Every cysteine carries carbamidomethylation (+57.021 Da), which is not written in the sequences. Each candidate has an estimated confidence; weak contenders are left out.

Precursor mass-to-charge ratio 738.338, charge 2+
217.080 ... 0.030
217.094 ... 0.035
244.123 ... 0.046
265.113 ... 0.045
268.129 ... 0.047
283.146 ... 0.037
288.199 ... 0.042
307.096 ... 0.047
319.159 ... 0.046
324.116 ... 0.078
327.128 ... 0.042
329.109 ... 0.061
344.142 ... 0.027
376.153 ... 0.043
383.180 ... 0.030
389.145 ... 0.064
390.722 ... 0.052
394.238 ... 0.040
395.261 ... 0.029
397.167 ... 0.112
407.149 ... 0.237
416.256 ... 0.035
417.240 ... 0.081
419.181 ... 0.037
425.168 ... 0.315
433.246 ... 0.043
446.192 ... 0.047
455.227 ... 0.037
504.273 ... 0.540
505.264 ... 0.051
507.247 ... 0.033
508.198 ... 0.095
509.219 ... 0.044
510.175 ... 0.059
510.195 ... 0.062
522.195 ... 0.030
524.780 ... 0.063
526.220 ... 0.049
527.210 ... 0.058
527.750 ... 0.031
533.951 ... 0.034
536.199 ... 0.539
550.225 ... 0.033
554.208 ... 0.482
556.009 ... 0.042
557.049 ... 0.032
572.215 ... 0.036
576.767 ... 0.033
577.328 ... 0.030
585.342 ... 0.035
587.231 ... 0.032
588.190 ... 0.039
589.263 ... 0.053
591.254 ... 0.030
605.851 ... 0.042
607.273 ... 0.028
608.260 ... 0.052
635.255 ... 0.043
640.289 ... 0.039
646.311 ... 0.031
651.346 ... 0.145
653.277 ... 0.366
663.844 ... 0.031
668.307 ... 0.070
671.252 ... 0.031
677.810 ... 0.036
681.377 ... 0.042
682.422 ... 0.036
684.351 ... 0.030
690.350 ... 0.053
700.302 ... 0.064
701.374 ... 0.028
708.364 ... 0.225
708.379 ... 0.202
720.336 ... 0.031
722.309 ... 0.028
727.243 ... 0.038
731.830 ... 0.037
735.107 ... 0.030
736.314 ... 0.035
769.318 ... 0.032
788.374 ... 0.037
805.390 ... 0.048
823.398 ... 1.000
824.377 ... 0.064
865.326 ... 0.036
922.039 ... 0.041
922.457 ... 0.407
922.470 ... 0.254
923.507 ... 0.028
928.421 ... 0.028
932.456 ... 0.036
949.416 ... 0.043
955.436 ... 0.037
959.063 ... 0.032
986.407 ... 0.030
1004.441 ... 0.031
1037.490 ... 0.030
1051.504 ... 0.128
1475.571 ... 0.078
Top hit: (pyro)-QPDTEVDGFSELR
Confidence in the match: 99%
Mods: cyclisation to pyroglutamate on the N-terminus
Calculated monoisotopic mass: 1474.6576 Da
Matched intensity: 58%
Cleavages seen: 9 of 12
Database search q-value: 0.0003
Organism: Rattus norvegicus
Order not shown by the fragments: Q1-D3, L12-R13
Ion assignments:
y7 823.398
y4 504.273
b5-H2O 536.199
b5 554.208
y8 922.457
b6 653.277
b4 425.168
b4-H2O 407.149
y6 708.364
y5 651.346
y9 1051.504
a4 397.167
y3 417.240
b3 324.116
y6-H2O 690.350
y7-H2O 805.390
b3-NH3 307.096
b6-H2O 635.255
y2 288.199
internal-DT 217.080
internal-EVD 344.142

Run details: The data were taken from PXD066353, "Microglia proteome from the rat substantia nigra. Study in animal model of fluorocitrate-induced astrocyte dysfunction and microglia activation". Organism: Rattus norvegicus. FACS-sorted microglia (5000 cells) reduced with TCEP, alkylated with iodoacetamide, trypsin digested by SP3 on magnetic beads; nanoLC C18 60 min gradient; timsTOF Pro 2 DDA-PASEF, positive mode. The sample: material: microglia sorted from substantia nigra; extract: tryptic peptides (SP3). Enzyme used for proteolysis: trypsin. These spectra were measured on timsTOF Pro 2.